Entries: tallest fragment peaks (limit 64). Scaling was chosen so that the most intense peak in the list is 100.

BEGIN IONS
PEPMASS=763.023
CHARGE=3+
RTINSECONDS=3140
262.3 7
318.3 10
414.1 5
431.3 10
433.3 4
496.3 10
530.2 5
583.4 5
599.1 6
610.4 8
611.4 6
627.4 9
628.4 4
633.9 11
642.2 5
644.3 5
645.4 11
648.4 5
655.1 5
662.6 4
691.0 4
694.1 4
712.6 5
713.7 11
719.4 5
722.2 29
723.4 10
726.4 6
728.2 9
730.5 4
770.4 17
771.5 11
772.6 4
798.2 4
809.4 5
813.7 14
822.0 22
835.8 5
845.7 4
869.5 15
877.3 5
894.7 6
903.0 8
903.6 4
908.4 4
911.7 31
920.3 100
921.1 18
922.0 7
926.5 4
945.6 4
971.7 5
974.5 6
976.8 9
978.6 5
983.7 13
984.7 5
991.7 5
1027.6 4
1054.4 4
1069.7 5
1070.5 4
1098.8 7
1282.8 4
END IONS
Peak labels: 262.3 (y2) | 318.3 (b3-H2O) | 431.3 (b4-H2O) | 496.3 (y4) | 610.4 (y5) | 627.4 (b6-H2O) | 628.4 (b6-H2O isotope) | 645.4 (b6) | 722.2 (y12++) | 730.5 (a7) | 770.4 (y6) | 822.0 (y14++) | 869.5 (y7) | 911.7 (y16-NH3++) | 920.3 (y16++) | 976.8 (y17++) | 983.7 (y8) | 984.7 (y8 isotope)
Putative peptide: FSTLPVLSC(cam)GQNNVC(cam)NYASR
How sure: high
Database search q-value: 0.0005 | Measured neutral mass: 2286.047 Da | Order not fixed by the main ion series: F1-T3, P5-V6, L7-S8, C9-N12, Y17-A18, S19-R20

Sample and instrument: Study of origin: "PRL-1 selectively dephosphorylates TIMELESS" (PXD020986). Sample origin: Drosophila melanogaster. Recorded for this sample: strain: S2; material: cells, immunoprecipitated gel band. For digestion, trypsin was used. Instrument: LTQ Orbitrap Elite; fragmentation: CID. Fragment m/z values are accurate only to about 0.5.